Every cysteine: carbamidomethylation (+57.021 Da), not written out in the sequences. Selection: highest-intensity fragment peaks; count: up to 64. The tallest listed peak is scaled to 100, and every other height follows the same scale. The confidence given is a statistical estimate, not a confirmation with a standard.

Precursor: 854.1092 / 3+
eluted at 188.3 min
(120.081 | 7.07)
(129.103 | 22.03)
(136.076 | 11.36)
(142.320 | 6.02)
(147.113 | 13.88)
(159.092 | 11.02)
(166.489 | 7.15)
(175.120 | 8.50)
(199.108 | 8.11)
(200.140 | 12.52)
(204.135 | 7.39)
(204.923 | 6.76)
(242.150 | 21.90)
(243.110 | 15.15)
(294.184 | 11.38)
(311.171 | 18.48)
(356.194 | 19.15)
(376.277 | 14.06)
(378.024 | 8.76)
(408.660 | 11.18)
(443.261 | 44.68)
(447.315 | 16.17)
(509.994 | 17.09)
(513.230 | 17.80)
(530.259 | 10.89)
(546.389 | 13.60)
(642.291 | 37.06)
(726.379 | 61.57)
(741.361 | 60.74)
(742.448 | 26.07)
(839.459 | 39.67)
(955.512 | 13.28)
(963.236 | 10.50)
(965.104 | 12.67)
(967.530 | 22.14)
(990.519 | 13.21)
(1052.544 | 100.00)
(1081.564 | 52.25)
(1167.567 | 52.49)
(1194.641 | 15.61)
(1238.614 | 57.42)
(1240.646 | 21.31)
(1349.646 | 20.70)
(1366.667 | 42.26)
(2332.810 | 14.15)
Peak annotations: 120.081 imm(F) | 129.103 y1-H2O | 147.113 y1 | 199.108 int(PT) | 200.140 b2 | 242.150 int(LQ) | 243.110 int(QN) | 294.184 y2 | 311.171 int(NPV) | 356.194 int(LQN) | 513.230 b5-NH3 | 530.259 b5 | 642.291 y5 | 726.379 b7 | 741.361 y6 | 839.459 b8 | 967.530 b9 | 1052.544 y9 | 1081.564 b10 | 1167.567 y10 | 1194.641 b11 | 1238.614 y11 | 1349.646 y12-NH3 | 1366.667 y12
Candidate peptides:
#1 KASENPVLQNIQADPTIVCTSFK [0.99]
From protein: Peptidylprolyl isomerase domain and WD repeat-containing protein 1 (PPWD1, Q96BP3); Precursor neutral mass: 2559.306 Da; Residues the ladder does not order: K1-A2, S3-N5, P6-V7, P15-I17, C19-S21

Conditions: Material from Homo sapiens was analysed. Experimental condition: strain: HEK293T; material: cells; method: Q Exactive, data-dependent MS/MS. Method used for fragmentation: HCD.